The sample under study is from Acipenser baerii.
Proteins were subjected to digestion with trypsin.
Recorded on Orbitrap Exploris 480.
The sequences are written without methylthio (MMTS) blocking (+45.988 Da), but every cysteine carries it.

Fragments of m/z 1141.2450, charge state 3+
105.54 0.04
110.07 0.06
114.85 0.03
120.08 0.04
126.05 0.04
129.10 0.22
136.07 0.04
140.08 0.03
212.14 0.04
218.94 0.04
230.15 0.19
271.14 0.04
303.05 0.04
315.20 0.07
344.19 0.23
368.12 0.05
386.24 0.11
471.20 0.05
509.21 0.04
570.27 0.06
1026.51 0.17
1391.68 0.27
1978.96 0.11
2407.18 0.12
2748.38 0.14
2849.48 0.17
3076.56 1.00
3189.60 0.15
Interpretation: TKNPETEIVEILHHLVQN(deam)NQEQVHSDAPAK with an M+2 precursor [unlikely, 15%]; else TKNPETEIVEILHHLVQNN(deam)QEQVHSDAPAK with an M+2 precursor [unlikely, 15%]; else TKNPETEIVEILHHLVQNNQEQVHSDAPAK with an M+3 precursor [unlikely, 10%]
Either deamidation, or the instrument picked a heavier isotope.
Labelled peaks under the best match: 110.07 (imm(H)), 129.10 (y1-H2O), 212.14 (b2-H2O), 230.15 (b2), 315.20 (y3), 344.19 (b3), 386.24 (y4), 3076.56 (y27)